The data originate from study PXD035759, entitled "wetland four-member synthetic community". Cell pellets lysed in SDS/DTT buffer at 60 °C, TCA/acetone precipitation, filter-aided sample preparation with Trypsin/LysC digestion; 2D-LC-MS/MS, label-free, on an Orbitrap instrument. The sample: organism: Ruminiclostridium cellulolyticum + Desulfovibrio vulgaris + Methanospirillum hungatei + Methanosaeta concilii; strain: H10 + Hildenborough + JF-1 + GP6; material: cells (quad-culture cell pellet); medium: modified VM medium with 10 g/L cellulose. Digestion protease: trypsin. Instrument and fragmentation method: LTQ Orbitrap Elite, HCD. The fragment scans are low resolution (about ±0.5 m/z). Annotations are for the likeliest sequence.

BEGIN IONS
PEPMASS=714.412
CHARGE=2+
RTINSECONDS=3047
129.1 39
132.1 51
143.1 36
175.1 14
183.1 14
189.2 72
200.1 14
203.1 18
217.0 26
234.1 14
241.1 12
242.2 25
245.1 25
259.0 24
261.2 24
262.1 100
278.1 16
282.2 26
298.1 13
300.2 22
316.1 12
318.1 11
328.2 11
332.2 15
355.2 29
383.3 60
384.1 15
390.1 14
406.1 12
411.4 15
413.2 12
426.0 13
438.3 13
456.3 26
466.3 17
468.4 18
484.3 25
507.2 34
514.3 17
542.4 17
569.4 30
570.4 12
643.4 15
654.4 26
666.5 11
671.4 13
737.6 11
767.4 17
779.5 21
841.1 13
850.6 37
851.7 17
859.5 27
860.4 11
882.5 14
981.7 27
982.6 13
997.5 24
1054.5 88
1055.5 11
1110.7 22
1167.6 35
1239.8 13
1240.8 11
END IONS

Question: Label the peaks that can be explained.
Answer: y2 189.2, y1 132.1, b8 850.6, b5 569.4, b3 355.2, y8 859.5, b9 981.7, b2 242.2, y3-H2O 300.2, b10 1110.7, b7 779.5, b4 468.4, b8 isotope 851.7, b9 isotope 982.6, b11 1239.8, b5 isotope 570.4, y8 isotope 860.4, y3 318.1, b11 isotope 1240.8, b6 666.5

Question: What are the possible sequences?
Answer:
* IKLITPIAMEEGL (prob. 0.99)

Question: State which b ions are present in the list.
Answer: b2, b3, b4, b5, b6, b7, b8, b9, b10 and b11.